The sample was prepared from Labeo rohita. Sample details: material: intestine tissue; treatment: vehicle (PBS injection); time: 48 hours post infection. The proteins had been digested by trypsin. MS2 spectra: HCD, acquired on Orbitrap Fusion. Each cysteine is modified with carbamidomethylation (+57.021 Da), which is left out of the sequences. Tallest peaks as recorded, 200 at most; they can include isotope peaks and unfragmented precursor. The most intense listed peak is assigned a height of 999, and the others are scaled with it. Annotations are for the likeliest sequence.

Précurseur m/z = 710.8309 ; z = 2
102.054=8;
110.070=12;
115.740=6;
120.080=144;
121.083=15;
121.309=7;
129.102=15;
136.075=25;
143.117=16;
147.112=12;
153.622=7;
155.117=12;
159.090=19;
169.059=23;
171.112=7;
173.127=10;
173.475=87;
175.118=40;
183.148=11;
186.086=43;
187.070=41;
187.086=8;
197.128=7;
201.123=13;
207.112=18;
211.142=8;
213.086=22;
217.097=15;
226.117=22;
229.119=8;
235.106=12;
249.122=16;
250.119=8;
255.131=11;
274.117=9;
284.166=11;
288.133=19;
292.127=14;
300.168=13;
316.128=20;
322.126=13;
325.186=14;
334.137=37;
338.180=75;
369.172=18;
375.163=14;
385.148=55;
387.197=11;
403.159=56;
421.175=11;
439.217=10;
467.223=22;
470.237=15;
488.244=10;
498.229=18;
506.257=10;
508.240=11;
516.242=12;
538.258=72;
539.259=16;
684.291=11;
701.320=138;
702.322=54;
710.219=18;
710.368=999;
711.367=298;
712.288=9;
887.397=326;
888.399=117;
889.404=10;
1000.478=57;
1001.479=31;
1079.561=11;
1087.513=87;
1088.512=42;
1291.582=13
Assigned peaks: y(1) +R at 175.12, y(2) +Y at 338.18, y(3) +E at 467.22, y(4) +A at 538.26, y(5) +Y at 701.32, y(6) +W at 887.40, y(7) +I at 1000.48, y(8) +S at 1087.51, b(2) +EG at 187.07, b(3) +F at 334.14, y(5)-NH3 at 684.29, b(2)-H2O at 169.06, b(3)-H2O at 316.13, b(4)-H2O at 403.16, b(5)-H2O at 516.24, a(1) at 102.05, internal SI-CO at 173.13, internal SI at 201.12, internal FS-CO at 207.11, internal FS-H2O at 217.10, internal FS at 235.11, internal GFS-H2O at 274.12, internal GFS at 292.13, internal IW at 300.17, F immonium at 120.08, Y immonium at 136.08, W immonium at 159.09, F immonium+i at 121.08, y(4)+i at 539.26, y(5)+i at 702.32, y(6)+i at 888.40, y(6)+2i at 889.40, y(7)+i at 1001.48, y(8)+i at 1088.51
Best match: EGFSIWYAEYR
Confidence: confident
Mods: none; Monoisotopic mass: 1419.6459 Da; Precursor error: +0.9 ppm; Share of listed intensity explained: 45%; Cleavages seen: 9 of 10; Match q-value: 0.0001; Protein: DNA-directed RNA polymerase II subunit RPB7 (ROHU_014470, A0A498NTK4); Species: Labeo rohita; Precursor neutral mass: 1419.647 Da; Order taken from the database: E1-G2